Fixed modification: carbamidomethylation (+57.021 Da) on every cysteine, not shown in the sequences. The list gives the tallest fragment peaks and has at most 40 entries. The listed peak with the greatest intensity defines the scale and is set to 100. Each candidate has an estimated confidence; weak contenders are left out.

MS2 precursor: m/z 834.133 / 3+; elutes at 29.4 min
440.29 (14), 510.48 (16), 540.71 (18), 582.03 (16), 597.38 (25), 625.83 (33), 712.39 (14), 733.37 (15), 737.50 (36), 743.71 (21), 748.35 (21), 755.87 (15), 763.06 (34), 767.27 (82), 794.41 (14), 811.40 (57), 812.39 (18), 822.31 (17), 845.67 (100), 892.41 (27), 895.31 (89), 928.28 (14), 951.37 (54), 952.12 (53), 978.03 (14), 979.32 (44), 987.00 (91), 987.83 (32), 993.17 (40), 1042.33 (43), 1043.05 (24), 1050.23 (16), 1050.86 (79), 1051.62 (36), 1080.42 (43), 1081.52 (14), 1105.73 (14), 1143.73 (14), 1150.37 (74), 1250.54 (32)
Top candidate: TLGKQALVPQVDGLTSGSSKLNMR [near certain]
Mods: none
Elemental formula: C106H186N32O35S
Intensity explained: 59%
Backbone bonds with an ion: 14 of 23
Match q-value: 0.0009
Protein: Lipoprotein (lp_1812, F9UPF5)
Protein's organism: Lactiplantibacillus plantarum
Observed mass: 2499.377 Da
Order not shown by the fragments: T1-L2, P9-Q10, V11-D12, G17-S18, S19-R24
Peak identities:
- y10²⁺, 540.71
- y11²⁺, 597.38
- y12²⁺ or b12²⁺, 625.83
- b7, 712.39
- y14²⁺, 733.37
- y21³⁺, 743.71
- y6, 748.35
- b8-NH3, 794.41
- b8, 811.40
- b8 iso1, 812.39
- y16²⁺, 845.67
- y8, 892.41
- y17²⁺, 895.31
- y18²⁺, 951.37
- y19-H2O²⁺, 978.03
- y9, 979.32
- y19²⁺, 987.00
- y20²⁺, 1050.86
- y10, 1080.42
- y10 iso1, 1081.52
- y22²⁺, 1143.73
- y12, 1250.54

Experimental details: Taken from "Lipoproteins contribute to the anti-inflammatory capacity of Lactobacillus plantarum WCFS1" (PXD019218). The sample material stems from Lactiplantibacillus plantarum WCFS1. Culture supernatant proteins TCA-precipitated, SDS-PAGE, five gel slices per sample, in-gel trypsin digestion, C18 cleanup, nanoLC (EASY-nLC) on LTQ Orbitrap XL, label-free quantitation. The sample: strain: WCFS1; material: culture supernatant proteins; medium: chemically defined medium; extract: TCA precipitation, SDS-PAGE gel slices; genotype: lgt deletion mutant; fraction: gel slice 5. Digestion of the proteins employed trypsin. Method used for fragmentation: CID. MS2 resolution: low (0.5 m/z tolerance).